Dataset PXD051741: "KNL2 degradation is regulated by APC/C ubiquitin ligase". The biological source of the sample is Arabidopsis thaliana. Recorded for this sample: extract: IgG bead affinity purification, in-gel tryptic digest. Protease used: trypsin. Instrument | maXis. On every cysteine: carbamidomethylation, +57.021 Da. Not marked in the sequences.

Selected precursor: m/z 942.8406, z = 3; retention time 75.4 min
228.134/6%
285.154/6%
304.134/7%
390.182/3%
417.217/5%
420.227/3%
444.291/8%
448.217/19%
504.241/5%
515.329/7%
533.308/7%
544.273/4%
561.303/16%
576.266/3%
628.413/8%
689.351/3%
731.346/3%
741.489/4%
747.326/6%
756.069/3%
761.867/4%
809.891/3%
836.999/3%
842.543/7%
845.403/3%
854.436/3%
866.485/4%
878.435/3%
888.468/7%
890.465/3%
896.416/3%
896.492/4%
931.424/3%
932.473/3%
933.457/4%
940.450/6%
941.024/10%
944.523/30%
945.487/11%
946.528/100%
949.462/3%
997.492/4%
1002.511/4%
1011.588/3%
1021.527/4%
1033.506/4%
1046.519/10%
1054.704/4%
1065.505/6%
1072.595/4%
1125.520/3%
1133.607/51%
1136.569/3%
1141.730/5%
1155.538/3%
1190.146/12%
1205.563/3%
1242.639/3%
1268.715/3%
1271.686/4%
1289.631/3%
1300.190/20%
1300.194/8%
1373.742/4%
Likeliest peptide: NLGYIPDLLDGTRPDLSTVIPNLAMK [0.60]
Annotation:
228.134/6% b2
285.154/6% b3
304.134/7% ?
390.182/3% ?
417.217/5% ?
420.227/3% ?
444.291/8% ?
448.217/19% b4
504.241/5% ?
515.329/7% ?
533.308/7% a5
544.273/4% b5-NH3
561.303/16% b5
576.266/3% ?
628.413/8% ?
689.351/3% ?
731.346/3% ?
741.489/4% ?
747.326/6% ?
756.069/3% ?
761.867/4% ?
809.891/3% ?
836.999/3% ?
842.543/7% ?
845.403/3% ?
854.436/3% ?
866.485/4% ?
878.435/3% ?
888.468/7% ?
890.465/3% ?
896.416/3% ?
896.492/4% ?
931.424/3% ?
932.473/3% ?
933.457/4% ?
940.450/6% ?
941.024/10% ?
944.523/30% ?
945.487/11% ?
946.528/100% ?
949.462/3% ?
997.492/4% ?
1002.511/4% ?
1011.588/3% ?
1021.527/4% ?
1033.506/4% ?
1046.519/10% ?
1054.704/4% ?
1065.505/6% ?
1072.595/4% ?
1125.520/3% ?
1133.607/51% y21²⁺
1136.569/3% ?
1141.730/5% ?
1155.538/3% ?
1190.146/12% y22²⁺
1205.563/3% ?
1242.639/3% ?
1268.715/3% ?
1271.686/4% y23²⁺
1289.631/3% ?
1300.190/20% ?
1300.194/8% y24²⁺
1373.742/4% ?